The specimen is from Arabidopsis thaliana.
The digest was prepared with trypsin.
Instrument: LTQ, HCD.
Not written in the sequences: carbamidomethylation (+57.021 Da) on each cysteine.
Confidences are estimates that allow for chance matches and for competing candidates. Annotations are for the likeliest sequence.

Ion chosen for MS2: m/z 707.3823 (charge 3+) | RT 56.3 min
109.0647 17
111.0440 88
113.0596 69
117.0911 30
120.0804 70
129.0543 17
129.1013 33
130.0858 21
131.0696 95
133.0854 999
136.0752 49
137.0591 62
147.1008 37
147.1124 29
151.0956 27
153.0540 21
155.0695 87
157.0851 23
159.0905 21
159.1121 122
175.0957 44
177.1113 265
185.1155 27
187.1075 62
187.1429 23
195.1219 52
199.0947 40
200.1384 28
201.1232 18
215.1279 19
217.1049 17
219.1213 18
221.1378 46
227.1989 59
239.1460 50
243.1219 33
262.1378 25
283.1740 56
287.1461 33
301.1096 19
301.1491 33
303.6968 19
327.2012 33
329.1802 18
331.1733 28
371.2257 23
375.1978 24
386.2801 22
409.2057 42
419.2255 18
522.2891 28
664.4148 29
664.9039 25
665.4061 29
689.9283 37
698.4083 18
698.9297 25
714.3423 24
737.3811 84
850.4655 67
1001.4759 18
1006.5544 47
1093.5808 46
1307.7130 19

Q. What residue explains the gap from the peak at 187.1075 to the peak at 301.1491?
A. Subtraction gives 114.0416, which matches the residue mass of asparagine (N) (114.0429).

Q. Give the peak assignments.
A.
mz,ion
120.0804,imm F
129.1013,y1-18
130.0858,y1-17
147.1124,y1
159.1121,a2
187.1075,b2
262.1378,y2
301.1491,b3
409.2057,y3
522.2891,y4
714.3423,b7
737.3811,y6
850.4655,y7
1006.5544,y9
1093.5808,y10
1307.7130,y12

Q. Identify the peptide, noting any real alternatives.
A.
  SVNIDNAVTLSGVISQIFDK: near certain, 99%